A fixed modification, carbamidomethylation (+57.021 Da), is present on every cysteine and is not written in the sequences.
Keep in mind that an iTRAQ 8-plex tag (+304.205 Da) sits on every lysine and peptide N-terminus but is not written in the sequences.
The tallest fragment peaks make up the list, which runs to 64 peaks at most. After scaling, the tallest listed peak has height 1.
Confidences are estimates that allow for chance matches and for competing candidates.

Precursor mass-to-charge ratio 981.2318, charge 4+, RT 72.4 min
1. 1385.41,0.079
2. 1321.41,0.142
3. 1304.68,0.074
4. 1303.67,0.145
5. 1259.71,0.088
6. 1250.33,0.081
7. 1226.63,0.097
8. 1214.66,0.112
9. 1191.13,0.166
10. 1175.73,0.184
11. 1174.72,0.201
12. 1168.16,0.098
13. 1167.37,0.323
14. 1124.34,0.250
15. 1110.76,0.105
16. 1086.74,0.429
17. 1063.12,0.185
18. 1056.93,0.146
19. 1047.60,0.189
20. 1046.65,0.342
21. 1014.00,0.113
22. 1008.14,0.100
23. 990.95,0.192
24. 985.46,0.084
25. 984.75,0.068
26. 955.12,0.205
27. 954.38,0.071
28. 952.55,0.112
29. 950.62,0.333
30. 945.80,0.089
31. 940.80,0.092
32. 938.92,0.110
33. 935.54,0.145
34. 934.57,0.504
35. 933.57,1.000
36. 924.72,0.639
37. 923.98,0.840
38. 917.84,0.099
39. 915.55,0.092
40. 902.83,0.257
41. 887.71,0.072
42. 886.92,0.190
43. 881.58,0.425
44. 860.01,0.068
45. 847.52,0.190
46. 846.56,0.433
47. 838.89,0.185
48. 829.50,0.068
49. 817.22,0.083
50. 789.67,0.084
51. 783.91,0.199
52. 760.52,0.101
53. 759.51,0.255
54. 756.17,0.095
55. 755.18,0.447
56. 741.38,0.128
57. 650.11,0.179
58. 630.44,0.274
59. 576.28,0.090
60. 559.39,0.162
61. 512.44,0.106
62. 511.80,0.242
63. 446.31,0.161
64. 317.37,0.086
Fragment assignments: y3 317.37 | y4 446.31 | y5 559.39 | y6 630.44 | b6++ 650.11 | b8++ 755.18 | y7 759.51 | y7 13C 760.52 | y14-H2O++ 789.67 | y8-NH3 829.50 | y8 846.56 | y8 13C 847.52 | y9-H2O 915.55 | y24+++ 924.72 | y9 933.57 | y9 13C 934.57 | y10 1046.65 | y10 13C 1047.60 | b13++ 1063.12 | y11 1174.72 | y11 13C 1175.73 | b27+++ 1226.63 | b28+++ 1250.33 | y12 1303.67 | y12 13C 1304.68
Proposed sequence: AKVDEFPLCGH[Oxidation]M[Oxidation]VSDEYEQLSSEALEAAR [tentative]; else AKVDEFP[Oxidation]LCGHM[Oxidation]VSDEYEQLSSEALEAAR [doubtful]
Precursor neutral mass: 3920.898 Da

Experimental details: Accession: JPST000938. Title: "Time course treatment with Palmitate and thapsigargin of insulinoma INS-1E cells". Sample from Rattus rattus. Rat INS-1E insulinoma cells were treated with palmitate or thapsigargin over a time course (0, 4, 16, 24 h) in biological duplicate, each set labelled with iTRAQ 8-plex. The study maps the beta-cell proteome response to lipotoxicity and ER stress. The sample: material: INS-1E insulinoma cells; strain: INS-1E. Proteolysis: trypsin. For these measurements the instrument was LTQ Orbitrap Velos and fragmentation was done by CID. Fragment masses are of low resolution, good to about 0.5 m/z.